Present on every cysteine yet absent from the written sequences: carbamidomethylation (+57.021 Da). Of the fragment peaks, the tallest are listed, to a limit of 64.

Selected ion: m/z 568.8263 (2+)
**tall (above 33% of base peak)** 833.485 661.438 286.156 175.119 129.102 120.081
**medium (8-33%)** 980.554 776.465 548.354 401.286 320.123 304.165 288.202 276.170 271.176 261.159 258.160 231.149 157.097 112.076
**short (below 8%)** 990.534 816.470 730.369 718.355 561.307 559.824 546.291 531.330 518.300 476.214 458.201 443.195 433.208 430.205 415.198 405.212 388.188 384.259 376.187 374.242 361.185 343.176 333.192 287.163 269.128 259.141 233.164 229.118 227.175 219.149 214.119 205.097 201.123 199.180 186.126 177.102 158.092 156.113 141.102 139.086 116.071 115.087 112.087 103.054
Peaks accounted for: 175.119 -> y1+ +R, 288.202 -> y2+ +L, 401.286 -> y3+ +L, 548.354 -> y4+ +F, 661.438 -> y5+ +L, 776.465 -> y6+ +D, 833.485 -> y7+ +G, 980.554 -> y8+ +F, 157.097 -> b1+ +[Formyl]-K, 304.165 -> b2+ +F, 361.185 -> b3+ +G, 476.214 -> b4+ +D, 158.092 -> y1-NH3+, 271.176 -> y2-NH3+, 384.259 -> y3-NH3+, 531.330 -> y4-NH3+, 286.156 -> b2-H2O+, 343.176 -> b3-H2O+, 458.201 -> b4-H2O+, 718.355 -> b6-H2O+, 129.102 -> a1+, 276.170 -> a2+, 333.192 -> a3+, 559.824 -> precursor-H2O++, 177.102 -> int(FG-CO), 199.180 -> int(LL-CO), 201.123 -> int(DL-CO), 205.097 -> int(FG), 227.175 -> int(LL), 229.118 -> int(DL), 233.164 -> int(LF-CO), 261.159 -> int(LF), 320.123 -> int(FGD), 374.242 -> int(LFL), 376.187 -> int(DLF), 433.208 -> int(FGDL), 112.087 -> immonium R-NH3, 120.081 -> immonium F
Hits:
  [Formyl]-KFGDLFLLR	0.90
Modified residues: formylation on the N-terminus
Calculated monoisotopic mass: 1135.6390 Da
Error: -0.8 ppm
Matched intensity: 85%
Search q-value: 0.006

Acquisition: The proteins had been digested by trypsin. Spectra from Q Exactive.